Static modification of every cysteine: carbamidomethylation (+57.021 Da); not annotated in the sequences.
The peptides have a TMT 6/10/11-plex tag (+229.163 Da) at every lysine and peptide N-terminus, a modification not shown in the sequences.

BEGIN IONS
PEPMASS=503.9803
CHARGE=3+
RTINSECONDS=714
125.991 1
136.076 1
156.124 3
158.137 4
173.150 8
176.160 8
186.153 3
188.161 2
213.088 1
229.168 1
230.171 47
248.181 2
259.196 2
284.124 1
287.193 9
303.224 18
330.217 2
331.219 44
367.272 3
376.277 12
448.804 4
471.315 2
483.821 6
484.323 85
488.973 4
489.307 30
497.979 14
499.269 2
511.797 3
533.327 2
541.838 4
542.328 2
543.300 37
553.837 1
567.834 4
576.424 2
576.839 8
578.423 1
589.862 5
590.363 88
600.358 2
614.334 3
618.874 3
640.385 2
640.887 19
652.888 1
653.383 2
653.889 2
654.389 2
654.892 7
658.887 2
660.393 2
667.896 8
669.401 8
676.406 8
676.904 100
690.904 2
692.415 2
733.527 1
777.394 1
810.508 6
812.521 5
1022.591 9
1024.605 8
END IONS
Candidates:
1) TPDAYKK (0.99)
Mods: only the fixed ones | Precursor error: +1.3 ppm | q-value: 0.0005 | Source protein: Leucine-rich repeat-containing N-terminal plant-type domain-containing protein (CHLRE_13g584450v5, A0A2K3D0L8) | Protein positions: 8198-8204 | Neutral mass: 1508.919 Da | Order taken from the database: none
Fragment ions: y6²⁺ = 590.363, y4²⁺ = 484.323, tag ion = 230.171, b1 = 331.219, b3 = 543.300, a1 = 303.224, parent-H2O³⁺ = 497.979, y1 = 376.277, b6²⁺ = 567.834, y3²⁺ = 448.804, y5²⁺ = 541.838, y2²⁺ = 367.272, b4 = 614.334, y5-NH3²⁺ = 533.327, int. PD = 213.088, int. PDA = 284.124, Imm-Y = 136.076, b5 = 777.394

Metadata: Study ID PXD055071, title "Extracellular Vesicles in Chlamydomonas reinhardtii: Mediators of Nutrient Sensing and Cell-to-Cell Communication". Species of origin: Chlamydomonas reinhardtii. Experimental condition: material: extracellular vesicles from culture medium. Digestion was done with trypsin. The fragmentation method was HCD, and the measurements were made on Orbitrap Fusion.